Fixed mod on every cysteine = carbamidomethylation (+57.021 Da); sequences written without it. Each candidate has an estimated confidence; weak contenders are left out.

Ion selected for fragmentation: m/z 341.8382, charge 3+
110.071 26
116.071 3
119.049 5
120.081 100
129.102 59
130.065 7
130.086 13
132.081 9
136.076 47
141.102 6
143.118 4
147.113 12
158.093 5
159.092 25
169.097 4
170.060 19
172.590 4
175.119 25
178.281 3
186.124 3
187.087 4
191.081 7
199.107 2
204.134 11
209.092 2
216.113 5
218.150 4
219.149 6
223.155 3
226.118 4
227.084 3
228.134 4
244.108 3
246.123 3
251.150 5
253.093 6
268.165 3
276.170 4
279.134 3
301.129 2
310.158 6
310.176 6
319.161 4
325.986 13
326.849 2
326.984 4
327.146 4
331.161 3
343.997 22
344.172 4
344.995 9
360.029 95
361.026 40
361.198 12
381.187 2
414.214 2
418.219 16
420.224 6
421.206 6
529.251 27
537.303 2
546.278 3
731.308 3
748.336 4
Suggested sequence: FKSDQGWR - near certain, 99%
Mass error: -0.6 ppm | Bond coverage: 5 of 7 | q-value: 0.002 | Protein match: SWI/SNF complex subunit SMARCC2 (Smarcc2, Q6PDG5) | Protein positions: 100-107 | Measured neutral mass: 1022.493 Da | Residues whose order the peaks leave open: F1-K2, S3-D4
Matched peaks:
110.071 26 unassigned
116.071 3 unassigned
119.049 5 unassigned
120.081 100 immonium F
129.102 59 unassigned
130.065 7 unassigned
130.086 13 unassigned
132.081 9 unassigned
136.076 47 unassigned
141.102 6 unassigned
143.118 4 unassigned
147.113 12 unassigned
158.093 5 y1-NH3
159.092 25 immonium W
169.097 4 unassigned
170.060 19 unassigned
172.590 4 y2-NH3 2+
175.119 25 y1
178.281 3 unassigned
186.124 3 unassigned
187.087 4 unassigned
191.081 7 unassigned
199.107 2 unassigned
204.134 11 unassigned
209.092 2 unassigned
216.113 5 unassigned
218.150 4 unassigned
219.149 6 unassigned
223.155 3 unassigned
226.118 4 unassigned
227.084 3 unassigned
228.134 4 unassigned
244.108 3 unassigned
246.123 3 unassigned
251.150 5 unassigned
253.093 6 unassigned
268.165 3 unassigned
276.170 4 b2
279.134 3 unassigned
301.129 2 unassigned
310.158 6 unassigned
310.176 6 unassigned
319.161 4 unassigned
325.986 13 unassigned
326.849 2 unassigned
326.984 4 unassigned
327.146 4 unassigned
331.161 3 internal-KSD
343.997 22 unassigned
344.172 4 y2-NH3
344.995 9 unassigned
360.029 95 unassigned
361.026 40 unassigned
361.198 12 y2
381.187 2 unassigned
414.214 2 unassigned
418.219 16 y3
420.224 6 unassigned
421.206 6 unassigned
529.251 27 y4-NH3
537.303 2 unassigned
546.278 3 y4
731.308 3 y6-NH3
748.336 4 y6

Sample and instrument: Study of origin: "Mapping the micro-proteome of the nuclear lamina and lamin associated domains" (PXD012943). The analysed material came from Mus musculus. Proximity labelling (BioID with BioSITe peptide enrichment) in mouse fibroblasts maps proteins at the nuclear lamina and lamin-associated domains (LADs). Cells expressing BirA-m6A-tracer with DD-Dam-LMNB1 were grown with or without shield-1 ligand, and compared with LAP2β-BioID and BirA-m6A-tracer-only controls. Proteins were cut into peptides with trypsin. Precursors were fragmented using HCD; instrument: LTQ Orbitrap.